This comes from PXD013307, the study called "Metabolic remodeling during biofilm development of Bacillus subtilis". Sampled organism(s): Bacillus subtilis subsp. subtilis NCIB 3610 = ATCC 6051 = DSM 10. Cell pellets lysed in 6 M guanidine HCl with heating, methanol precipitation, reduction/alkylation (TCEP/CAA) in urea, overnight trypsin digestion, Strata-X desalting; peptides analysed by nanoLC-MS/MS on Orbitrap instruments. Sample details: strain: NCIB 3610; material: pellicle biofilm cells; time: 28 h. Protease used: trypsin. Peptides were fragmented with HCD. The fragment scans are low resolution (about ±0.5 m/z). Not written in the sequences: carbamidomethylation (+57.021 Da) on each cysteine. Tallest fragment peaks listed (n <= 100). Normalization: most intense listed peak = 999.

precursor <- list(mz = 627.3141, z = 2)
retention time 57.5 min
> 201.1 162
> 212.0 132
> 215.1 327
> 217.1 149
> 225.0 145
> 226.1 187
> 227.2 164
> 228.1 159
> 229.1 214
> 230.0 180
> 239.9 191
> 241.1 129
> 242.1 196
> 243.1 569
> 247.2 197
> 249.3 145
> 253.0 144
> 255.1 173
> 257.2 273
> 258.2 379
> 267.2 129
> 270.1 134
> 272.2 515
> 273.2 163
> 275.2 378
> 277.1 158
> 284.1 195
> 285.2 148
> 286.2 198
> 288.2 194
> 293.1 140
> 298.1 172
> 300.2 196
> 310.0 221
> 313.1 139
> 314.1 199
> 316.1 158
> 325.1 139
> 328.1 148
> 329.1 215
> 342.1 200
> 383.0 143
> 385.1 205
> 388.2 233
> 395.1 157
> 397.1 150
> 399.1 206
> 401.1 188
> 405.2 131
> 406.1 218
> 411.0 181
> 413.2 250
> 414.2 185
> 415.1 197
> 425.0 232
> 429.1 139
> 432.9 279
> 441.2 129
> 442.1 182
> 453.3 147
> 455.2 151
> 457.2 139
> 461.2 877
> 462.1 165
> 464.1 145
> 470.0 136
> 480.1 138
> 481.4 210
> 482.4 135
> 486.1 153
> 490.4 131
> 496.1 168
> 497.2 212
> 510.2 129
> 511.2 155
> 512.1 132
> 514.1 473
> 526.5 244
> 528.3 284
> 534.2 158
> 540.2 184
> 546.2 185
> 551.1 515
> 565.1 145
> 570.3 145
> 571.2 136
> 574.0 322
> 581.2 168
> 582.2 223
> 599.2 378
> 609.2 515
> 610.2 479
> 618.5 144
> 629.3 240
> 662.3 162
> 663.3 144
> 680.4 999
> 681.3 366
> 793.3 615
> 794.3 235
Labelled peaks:
ion	m/z
y3	388.2
y4	551.1
y5	680.4
y6	793.3
b3	461.2
y2 or b2	275.2
p-H2O^2	618.5
b3 13C	462.1
y5 13C	681.3
y6 13C	794.3
Matches: {"(-17.03)-QYWIEYLQK": "99%"}
Mods: cyclisation to pyroglutamate on the N-terminus
Molecular formula: C62H84N12O16
Intensity explained: 20%
Bond coverage: 4 of 8
Organism: Bacillus subtilis